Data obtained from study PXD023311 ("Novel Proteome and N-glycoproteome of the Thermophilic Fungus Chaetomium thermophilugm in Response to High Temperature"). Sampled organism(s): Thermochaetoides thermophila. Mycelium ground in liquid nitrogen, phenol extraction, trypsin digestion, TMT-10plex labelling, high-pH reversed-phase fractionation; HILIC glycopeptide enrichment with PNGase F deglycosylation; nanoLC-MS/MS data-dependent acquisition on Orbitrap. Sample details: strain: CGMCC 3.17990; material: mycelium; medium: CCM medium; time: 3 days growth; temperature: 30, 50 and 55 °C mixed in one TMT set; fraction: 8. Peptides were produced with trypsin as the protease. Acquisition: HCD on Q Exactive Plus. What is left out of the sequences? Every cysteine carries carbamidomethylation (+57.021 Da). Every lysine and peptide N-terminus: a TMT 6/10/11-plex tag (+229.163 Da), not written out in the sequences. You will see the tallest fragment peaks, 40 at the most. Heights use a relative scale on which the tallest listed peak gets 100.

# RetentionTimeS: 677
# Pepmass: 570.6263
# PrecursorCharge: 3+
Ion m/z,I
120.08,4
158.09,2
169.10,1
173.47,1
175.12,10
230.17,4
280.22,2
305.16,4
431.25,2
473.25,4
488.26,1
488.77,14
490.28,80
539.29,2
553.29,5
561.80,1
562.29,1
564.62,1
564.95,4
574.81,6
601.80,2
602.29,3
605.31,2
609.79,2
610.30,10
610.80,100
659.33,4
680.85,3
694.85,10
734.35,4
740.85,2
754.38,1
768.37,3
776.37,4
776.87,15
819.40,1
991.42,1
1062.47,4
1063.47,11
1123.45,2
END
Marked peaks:
175.12 → y1 +R
490.28 → y4 +PAF
605.31 → y5 +D
734.35 → y6 +E
1123.45 → y9 +CND
431.25 → b3(2+) +KCN
488.77 → b4(2+) +D
553.29 → b5(2+) +E
610.80 → b6(2+) +D
659.33 → b7(2+) +P
694.85 → b8(2+) +A
768.37 → b9(2+) +F
158.09 → y1-NH3
305.16 → y2-NH3
473.25 → y4-NH3
601.80 → b6-H2O(2+)
602.29 → b6-NH3(2+)
564.62 → precursor-H2O(3+)
564.95 → precursor-NH3(3+)
169.10 → internal PA
120.08 → imm F
230.17 → intact tag
Sequence: KCNDEDPAFR
Reliability: 99%
Modifications: only the fixed ones; Elemental formula: C67[13C]8H118N18[15N]2O23S; Mass error: -2.2 ppm; Share of listed intensity explained: 79%; Cleavages seen: 8 of 9; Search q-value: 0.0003; Protein match: Hedgehog receptor-like protein (CTHT_0043300, G0SAS3); Taxon: Chaetomium thermophilum